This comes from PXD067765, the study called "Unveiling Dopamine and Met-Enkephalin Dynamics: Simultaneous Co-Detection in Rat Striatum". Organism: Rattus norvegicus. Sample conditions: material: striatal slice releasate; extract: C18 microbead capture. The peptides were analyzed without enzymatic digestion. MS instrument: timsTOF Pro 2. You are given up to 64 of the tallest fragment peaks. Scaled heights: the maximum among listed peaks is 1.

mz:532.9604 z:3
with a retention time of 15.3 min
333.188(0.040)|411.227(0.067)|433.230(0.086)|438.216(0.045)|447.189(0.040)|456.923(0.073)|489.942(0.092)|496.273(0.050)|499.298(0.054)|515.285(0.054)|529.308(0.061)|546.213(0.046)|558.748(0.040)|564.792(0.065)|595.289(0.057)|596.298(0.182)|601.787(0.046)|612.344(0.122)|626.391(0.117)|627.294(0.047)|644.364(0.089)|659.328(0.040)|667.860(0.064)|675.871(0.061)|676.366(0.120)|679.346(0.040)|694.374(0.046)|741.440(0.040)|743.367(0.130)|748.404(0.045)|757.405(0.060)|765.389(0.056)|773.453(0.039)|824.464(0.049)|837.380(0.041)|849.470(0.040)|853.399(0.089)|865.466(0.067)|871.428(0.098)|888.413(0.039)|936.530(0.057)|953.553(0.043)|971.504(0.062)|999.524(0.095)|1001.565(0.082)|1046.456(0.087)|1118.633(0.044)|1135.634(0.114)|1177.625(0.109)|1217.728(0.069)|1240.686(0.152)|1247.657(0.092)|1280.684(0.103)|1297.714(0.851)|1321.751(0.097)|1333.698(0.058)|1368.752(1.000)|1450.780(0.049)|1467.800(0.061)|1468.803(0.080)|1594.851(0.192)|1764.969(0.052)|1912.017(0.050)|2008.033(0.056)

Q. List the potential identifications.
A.
1. [Acetyl]-SVAGLKKQFYKASQ (99%)

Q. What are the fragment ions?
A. 433.230 y4, 456.923 y12(3+), 489.942 y13(3+), 596.298 y5, 612.344 y10-NH3(2+), 675.871 y12-H2O(2+), 676.366 y12-NH3(2+), 743.367 y6, 853.399 y7-H2O, 871.428 y7, 999.524 y8, 1001.565 b9, 1240.686 y10, 1280.684 y11-NH3, 1297.714 y11, 1368.752 y12, 1450.780 b13, 1467.800 y13, 1468.803 y13 iso1